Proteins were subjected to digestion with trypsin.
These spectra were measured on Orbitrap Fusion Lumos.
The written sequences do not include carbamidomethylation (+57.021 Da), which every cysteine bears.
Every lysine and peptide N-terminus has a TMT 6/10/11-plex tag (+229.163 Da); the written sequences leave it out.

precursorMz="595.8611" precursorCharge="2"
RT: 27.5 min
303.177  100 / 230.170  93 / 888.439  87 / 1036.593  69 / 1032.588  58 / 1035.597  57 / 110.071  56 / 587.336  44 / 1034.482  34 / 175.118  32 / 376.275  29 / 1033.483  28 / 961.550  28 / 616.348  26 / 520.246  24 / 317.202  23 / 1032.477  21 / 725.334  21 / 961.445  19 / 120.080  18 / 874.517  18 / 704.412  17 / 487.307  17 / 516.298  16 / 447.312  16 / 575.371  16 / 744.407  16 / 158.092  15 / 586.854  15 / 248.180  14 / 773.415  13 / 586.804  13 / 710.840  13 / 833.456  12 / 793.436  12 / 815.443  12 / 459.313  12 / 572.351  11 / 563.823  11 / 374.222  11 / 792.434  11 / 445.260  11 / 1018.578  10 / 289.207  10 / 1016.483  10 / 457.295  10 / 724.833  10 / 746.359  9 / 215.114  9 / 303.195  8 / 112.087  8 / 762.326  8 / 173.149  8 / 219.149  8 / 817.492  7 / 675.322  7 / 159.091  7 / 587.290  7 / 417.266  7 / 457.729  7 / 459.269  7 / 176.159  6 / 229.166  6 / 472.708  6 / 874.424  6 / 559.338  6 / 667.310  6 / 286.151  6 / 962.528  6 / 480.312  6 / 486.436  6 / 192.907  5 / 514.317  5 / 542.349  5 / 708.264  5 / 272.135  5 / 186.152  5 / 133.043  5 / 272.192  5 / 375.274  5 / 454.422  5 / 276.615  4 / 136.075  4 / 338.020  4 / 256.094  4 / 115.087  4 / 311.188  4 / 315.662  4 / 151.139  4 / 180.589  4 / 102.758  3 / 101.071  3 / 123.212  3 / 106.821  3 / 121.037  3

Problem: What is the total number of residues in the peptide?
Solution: 7 residues in total.

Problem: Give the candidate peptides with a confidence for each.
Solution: SGLEQAK
Confidence: 99%

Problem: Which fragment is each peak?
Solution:
101.071: Q immonium
230.170: tag ion
289.207: a1
317.202: b1
374.222: b2
376.275: y1
447.312: y2
459.313: a3
487.307: b3
575.371: y3
586.854: prec-18(2+)
616.348: b4
704.412: y4
744.407: b5
815.443: b6
817.492: y5
874.517: y6
Likely also present: SQAAWDAGR [z=2] - y1 175.118, y3 303.177, b2 445.260, b3 516.298, b4 587.336, y6 675.322, y7 746.359, b5 773.415, b6 888.439